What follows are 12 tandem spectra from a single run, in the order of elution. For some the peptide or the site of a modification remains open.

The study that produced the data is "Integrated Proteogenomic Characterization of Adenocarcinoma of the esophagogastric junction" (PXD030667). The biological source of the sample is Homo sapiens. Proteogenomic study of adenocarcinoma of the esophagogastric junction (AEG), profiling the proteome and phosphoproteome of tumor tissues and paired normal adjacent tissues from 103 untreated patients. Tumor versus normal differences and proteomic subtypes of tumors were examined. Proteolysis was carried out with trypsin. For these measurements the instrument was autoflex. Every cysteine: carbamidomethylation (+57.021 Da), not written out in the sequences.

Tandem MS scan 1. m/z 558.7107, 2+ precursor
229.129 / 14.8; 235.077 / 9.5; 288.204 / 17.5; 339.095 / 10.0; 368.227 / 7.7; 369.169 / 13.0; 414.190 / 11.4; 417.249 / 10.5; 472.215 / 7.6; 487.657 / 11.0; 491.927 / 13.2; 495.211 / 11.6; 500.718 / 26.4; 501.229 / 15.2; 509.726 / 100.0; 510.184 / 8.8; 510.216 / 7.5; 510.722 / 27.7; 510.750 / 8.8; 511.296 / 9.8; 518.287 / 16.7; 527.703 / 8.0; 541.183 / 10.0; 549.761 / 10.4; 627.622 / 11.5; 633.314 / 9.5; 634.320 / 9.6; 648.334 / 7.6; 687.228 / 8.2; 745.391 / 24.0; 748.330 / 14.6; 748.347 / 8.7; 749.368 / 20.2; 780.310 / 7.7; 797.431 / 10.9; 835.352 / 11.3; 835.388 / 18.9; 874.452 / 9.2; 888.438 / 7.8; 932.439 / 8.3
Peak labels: y2 at 288.204, y3 at 417.249, prec-H3PO4 2+ at 509.726, y4 at 518.287, y5 at 633.314, y6 at 748.347, y7 at 835.388
Peptide matches:
  GS(ph)GSDDTELR	fairly high, 85%
  GSGS(ph)DDTELR	very low, 15%
Calculated monoisotopic mass: 1115.4132 Da
Error: -5.7 ppm
Bond coverage: 6 of 9
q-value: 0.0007

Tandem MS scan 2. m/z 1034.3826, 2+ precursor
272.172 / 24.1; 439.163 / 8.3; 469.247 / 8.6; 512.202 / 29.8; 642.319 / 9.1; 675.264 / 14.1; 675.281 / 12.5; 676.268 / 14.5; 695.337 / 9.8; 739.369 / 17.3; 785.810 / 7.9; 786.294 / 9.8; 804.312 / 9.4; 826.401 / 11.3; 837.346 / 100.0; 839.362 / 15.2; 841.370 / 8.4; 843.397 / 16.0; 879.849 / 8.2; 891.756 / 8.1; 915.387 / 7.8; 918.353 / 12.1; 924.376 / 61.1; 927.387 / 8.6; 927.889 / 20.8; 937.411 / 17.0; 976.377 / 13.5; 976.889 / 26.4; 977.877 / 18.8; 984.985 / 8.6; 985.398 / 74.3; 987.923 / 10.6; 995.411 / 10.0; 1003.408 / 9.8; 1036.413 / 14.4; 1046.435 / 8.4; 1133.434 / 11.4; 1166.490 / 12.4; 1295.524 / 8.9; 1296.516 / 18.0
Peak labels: y2 at 272.172, y3 at 439.163, b6-H3PO4 at 512.202, y6-H3PO4 at 642.319, b7-H3PO4 at 675.281, y7-H3PO4 at 739.369, b8-H3PO4 at 804.312, y8-H3PO4 at 826.401, y7 at 837.346, y15 2+ at 879.849, b9-H3PO4 at 918.353, y8 at 924.376, prec-H3PO4 2+ at 985.398, b11-H3PO4 at 1133.434, y10 at 1166.490, y11 at 1295.524
Peptide matches:
  AAS(ph)DGQYENQSPEATS(ph)PR	fairly high, 95%
Calculated monoisotopic mass: 2066.7620 Da
Error: -5.5 ppm
Bond coverage: 7 of 17
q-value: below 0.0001

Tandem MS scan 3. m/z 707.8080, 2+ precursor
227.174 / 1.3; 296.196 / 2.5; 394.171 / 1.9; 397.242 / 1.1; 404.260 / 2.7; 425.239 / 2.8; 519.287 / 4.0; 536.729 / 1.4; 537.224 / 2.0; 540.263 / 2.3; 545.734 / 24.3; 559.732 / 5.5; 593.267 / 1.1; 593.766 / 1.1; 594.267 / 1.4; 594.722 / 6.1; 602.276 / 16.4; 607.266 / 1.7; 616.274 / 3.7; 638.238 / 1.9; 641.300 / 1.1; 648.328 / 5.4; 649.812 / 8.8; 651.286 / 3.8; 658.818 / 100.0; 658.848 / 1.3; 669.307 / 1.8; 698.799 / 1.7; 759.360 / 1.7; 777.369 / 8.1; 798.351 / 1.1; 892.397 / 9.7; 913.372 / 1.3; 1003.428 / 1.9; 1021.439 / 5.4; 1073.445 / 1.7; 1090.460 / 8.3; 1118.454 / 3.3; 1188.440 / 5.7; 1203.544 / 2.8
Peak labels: y4 at 519.287, b5-H3PO4 at 540.263, b5 at 638.238, y5 at 648.328, prec-H3PO4 2+ at 658.818, b6-H3PO4 at 669.307, prec-H2O 2+ at 698.799, y6-H2O at 759.360, y6 at 777.369, b7-H3PO4 at 798.351
Peptide matches:
  S(ph)IEDIEERTDK	medium, 75%
  S(ph)IEIDEERTDK	very low, 10%

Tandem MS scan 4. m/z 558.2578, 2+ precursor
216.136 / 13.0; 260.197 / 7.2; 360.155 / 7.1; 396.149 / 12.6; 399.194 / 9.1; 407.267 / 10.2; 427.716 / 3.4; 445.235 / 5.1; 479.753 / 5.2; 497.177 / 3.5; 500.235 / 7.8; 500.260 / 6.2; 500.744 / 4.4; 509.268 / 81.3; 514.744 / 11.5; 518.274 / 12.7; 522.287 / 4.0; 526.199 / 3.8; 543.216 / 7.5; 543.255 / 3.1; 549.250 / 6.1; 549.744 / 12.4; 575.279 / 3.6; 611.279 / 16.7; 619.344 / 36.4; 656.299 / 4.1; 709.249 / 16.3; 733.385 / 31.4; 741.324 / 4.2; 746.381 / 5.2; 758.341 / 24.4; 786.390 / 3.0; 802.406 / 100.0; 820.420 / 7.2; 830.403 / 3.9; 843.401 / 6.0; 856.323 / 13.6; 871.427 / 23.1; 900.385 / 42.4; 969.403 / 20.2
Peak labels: b2 at 216.136, y2 at 260.197, internal-PDF at 360.155, b4-H3PO4 at 399.194, y3 at 407.267, b4 at 497.177, prec-H3PO4 2+ at 509.268, y8 2+ at 514.744, y4 at 522.287, prec-H2O 2+ at 549.250, prec-NH3 2+ at 549.744, b6-H3PO4 at 611.279, y5 at 619.344, b6 at 709.249, y6 at 733.385, b7-H3PO4 at 758.341, y7-H3PO4 at 802.406, b7 at 856.323, b8-H3PO4 at 871.427, y7 at 900.385, b8 at 969.403
Peptide matches:
  SKS(ph)NPDFLK	high, 99%
Calculated monoisotopic mass: 1114.5060 Da
Error: -4.4 ppm
Bond coverage: 8 of 8

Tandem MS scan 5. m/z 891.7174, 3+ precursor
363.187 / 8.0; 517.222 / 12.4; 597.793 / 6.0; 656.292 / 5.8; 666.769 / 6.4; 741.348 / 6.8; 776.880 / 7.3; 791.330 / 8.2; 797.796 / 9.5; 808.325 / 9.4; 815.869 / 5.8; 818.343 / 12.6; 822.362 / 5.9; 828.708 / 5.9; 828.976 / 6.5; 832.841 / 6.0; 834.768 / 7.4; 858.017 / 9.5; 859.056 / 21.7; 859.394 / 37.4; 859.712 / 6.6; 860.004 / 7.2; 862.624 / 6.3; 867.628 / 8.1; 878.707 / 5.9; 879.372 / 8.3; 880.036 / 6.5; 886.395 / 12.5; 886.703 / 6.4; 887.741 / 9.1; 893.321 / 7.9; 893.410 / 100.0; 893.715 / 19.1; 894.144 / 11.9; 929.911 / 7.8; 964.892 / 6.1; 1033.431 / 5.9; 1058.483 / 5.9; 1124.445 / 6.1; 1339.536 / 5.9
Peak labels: y3 at 363.187, y10 2+ at 517.222, y8 at 808.325, prec-H3PO4 3+ at 859.056, prec-H3PO4 3+ isotope at 859.394, y18 2+ at 929.911, y10 at 1033.431, y21 2+ at 1058.483
Peptide matches:
  KS(ph)FDLGSPKPGDETTPQGDSADESK	low, 55%
  KSFDLGS(ph)PKPGDETTPQGDSADESK	very low, 30%

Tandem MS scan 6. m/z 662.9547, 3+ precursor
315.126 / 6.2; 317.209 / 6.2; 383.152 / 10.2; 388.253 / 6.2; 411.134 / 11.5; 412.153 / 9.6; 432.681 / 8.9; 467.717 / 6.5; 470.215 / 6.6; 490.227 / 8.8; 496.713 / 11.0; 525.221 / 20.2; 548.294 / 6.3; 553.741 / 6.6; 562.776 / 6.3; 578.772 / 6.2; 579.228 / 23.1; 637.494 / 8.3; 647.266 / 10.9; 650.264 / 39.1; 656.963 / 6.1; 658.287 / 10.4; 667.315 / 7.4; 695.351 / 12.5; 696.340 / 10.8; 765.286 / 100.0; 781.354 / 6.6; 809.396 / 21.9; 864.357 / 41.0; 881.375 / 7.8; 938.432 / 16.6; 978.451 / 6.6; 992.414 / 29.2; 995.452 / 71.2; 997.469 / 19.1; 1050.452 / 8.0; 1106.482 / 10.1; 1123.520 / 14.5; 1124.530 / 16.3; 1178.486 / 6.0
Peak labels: internal-QGE at 315.126, b7 2+ at 383.152, y4 at 388.253, b3 at 411.134, b8 2+ at 432.681, b9 2+ at 496.713, b10 2+ at 525.221, y5 at 548.294, y10-NH3 2+ at 553.741, b5 at 579.228, b6 at 650.264, prec-H2O 3+ at 656.963, b7-H3PO4 at 667.315, y6 at 695.351, b7 at 765.286, y7 at 809.396, b8 at 864.357, y8 at 938.432, y9-NH3 at 978.451, b9 at 992.414, y9 at 995.452, y10-NH3 at 1106.482, y10 at 1123.520, y10 isotope at 1124.530, b11 at 1178.486
Peptide matches:
  RSS(ph)PAADVQGENFCAAVK	medium, 75%
  RS(ph)SPAADVQGENFCAAVK	very low, 20%

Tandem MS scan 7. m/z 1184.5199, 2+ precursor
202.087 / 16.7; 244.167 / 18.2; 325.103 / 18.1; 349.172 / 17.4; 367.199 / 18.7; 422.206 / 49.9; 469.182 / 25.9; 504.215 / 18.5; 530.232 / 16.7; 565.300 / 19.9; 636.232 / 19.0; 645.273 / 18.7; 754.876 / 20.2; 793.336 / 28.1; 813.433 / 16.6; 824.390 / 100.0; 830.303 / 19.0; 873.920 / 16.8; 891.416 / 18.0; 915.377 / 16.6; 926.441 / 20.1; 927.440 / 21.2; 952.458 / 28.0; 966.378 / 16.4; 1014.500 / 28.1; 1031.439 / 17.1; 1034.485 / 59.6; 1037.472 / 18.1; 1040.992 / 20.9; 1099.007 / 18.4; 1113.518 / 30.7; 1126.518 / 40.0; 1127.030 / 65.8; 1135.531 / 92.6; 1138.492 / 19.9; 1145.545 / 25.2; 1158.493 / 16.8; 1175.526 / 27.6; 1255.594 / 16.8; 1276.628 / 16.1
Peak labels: y4 at 422.206, y8 at 824.390, y17 2+ at 926.441, y9 at 952.458, y19-H3PO4 2+ at 1034.485, prec-H3PO4 2+ at 1135.531, prec-H2O 2+ at 1175.526, y12 at 1276.628
Peptide matches:
  TTS(ph)FAESCKPVQQPSAFGSMK	low, 50%
  T(ph)TSFAESCKPVQQPSAFGSMK	very low, 20%
  TTSFAES(ph)CKPVQQPSAFGSMK	very low, 15%

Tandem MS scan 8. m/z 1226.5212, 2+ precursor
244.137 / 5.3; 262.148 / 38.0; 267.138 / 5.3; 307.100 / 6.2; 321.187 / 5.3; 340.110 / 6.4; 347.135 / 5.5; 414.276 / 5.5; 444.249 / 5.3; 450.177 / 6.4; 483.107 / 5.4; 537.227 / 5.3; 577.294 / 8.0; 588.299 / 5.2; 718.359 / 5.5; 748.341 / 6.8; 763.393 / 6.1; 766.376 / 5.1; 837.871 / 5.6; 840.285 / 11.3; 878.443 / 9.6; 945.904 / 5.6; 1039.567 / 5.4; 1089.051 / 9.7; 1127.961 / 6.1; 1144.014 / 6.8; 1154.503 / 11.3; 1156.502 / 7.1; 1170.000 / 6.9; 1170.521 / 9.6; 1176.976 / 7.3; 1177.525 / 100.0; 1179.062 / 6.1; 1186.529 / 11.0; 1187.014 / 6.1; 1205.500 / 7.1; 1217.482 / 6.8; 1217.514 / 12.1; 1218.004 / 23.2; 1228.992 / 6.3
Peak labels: y2-H2O at 244.137, y2 at 262.148, y5 at 577.294, y7-NH3 at 748.341, b7 at 840.285, y8 at 878.443, y17-H2O 2+ at 945.904, prec-H3PO4 2+ at 1177.525, prec-H2O 2+ at 1217.514, prec-NH3 2+ at 1218.004
Peptide matches:
  RNSEGS(ph)ELSCTEGSLTSSLDSR	very low, 25%
  RNS(ph)EGSELSCTEGSLTSSLDSR	very low, 20%

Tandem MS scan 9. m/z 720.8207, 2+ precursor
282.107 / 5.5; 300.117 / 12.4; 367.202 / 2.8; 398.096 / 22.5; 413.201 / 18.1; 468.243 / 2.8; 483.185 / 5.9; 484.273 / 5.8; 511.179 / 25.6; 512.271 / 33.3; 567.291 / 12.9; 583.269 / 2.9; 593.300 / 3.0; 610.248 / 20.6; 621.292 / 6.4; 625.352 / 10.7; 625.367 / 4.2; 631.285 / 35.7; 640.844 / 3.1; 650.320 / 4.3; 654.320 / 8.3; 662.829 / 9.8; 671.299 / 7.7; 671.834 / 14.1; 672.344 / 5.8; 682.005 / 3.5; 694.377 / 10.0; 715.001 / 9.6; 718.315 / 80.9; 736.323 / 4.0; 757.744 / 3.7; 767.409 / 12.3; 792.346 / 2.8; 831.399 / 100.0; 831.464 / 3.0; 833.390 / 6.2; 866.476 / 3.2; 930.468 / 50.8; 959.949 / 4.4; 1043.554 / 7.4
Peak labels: b3-H3PO4 at 300.117, b3 at 398.096, b4-H3PO4 at 413.201, a4 at 483.185, b4 at 511.179, b5-H3PO4 at 512.271, y5-CH4SO at 567.291, b5 at 610.248, b6-H3PO4 at 625.352, y5 at 631.285, y6-CH4SO at 654.320, prec-H3PO4 2+ at 671.834, y6 at 718.315, b7-H2O at 792.346, y7 at 831.399, y8-CH4SO at 866.476, y8 at 930.468, y9 at 1043.554
Peptide matches:
  S(ph)TELVLSPDM(ox)PR	low, 45%
  ST(ph)ELVLSPDM(ox)PR	low, 40%

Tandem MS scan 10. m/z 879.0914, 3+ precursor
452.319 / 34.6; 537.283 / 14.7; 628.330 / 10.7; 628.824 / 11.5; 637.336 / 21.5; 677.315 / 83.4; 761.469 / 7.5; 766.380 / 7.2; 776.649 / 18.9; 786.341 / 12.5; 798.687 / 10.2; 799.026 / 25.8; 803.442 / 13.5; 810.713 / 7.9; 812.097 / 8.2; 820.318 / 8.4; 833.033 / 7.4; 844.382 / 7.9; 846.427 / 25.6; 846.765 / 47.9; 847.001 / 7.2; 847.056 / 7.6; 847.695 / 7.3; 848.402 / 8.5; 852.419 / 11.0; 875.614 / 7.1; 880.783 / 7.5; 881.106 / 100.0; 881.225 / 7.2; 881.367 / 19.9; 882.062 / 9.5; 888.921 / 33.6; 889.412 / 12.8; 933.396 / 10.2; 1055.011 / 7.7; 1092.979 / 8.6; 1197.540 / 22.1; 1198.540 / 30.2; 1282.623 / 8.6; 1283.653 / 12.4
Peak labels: b4 at 452.319, y4 at 537.283, y11-H3PO4 2+ at 628.330, y11 2+ at 677.315, b15-H3PO4 2+ at 803.442, prec-H3PO4 3+ at 846.427, prec-H3PO4 3+ isotope at 846.765, y15 2+ at 888.921, y20 2+ at 1197.540, b11 at 1282.623
Peptide matches:
  KIPIPET(ph)PPQTPPQVLDS(ph)PHQR	fairly high, 85%
Calculated monoisotopic mass: 2634.2608 Da
Error: -3.2 ppm
Bond coverage: 5 of 21
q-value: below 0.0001

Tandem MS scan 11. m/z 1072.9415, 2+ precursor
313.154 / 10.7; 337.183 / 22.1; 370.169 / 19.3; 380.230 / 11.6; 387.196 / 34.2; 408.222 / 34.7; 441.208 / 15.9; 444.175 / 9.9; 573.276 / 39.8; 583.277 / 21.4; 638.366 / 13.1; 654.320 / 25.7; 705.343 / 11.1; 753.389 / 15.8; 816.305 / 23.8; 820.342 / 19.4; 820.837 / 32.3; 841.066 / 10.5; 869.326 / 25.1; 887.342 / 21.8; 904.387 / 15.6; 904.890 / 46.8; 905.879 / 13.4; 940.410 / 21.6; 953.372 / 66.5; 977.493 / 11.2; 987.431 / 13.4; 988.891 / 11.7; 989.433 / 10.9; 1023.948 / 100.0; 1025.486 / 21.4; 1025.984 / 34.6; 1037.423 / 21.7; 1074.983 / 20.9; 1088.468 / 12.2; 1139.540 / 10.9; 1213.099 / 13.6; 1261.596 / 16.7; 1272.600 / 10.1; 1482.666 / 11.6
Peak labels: b4 at 337.183, y3-NH3 at 370.169, a5 at 380.230, y3 at 387.196, b5 at 408.222, y4 at 573.276, y5 at 816.305, y14-H3PO4 2+ at 820.342, y14-H3PO4 2+ isotope at 820.837, y14 2+ at 869.326, y6 at 887.342, y16-H3PO4 2+ at 904.387, y16 2+ at 953.372, y17 2+ at 988.891, prec-H3PO4 2+ at 1023.948, y18 2+ at 1037.423
Peptide matches:
  APAPAPAESGES(ph)LAY(ph)WPDR	medium, 75%
  APAPAPAES(ph)GESLAY(ph)WPDR	very low, 25%

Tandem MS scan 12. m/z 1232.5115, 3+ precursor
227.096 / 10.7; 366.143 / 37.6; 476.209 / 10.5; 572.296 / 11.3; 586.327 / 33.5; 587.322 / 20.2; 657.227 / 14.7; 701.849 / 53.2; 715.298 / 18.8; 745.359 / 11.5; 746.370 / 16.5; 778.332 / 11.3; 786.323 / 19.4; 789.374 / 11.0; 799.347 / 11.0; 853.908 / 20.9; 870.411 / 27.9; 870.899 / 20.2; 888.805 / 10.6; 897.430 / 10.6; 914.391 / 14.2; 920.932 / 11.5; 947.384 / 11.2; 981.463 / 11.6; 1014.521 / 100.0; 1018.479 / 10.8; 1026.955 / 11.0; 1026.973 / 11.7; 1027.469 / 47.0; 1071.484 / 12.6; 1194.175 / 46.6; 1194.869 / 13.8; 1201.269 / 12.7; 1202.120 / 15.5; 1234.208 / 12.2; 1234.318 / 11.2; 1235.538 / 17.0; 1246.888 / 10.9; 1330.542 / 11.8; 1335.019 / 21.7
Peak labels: b6 at 715.298, b7 at 786.323, y17 2+ at 870.411, b8 at 914.391, y18 2+ at 920.932, y20 2+ at 1026.973, b9 at 1027.469, y33 3+ at 1194.175, y25 2+ at 1335.019
Peptide matches:
  DPLEEMAQLSSCDS(ph)PDTPETDDSIEGHGASLPSK	low, 50%
  DPLEEMAQLSS(ph)CDSPDTPETDDSIEGHGASLPSK	very low, 5%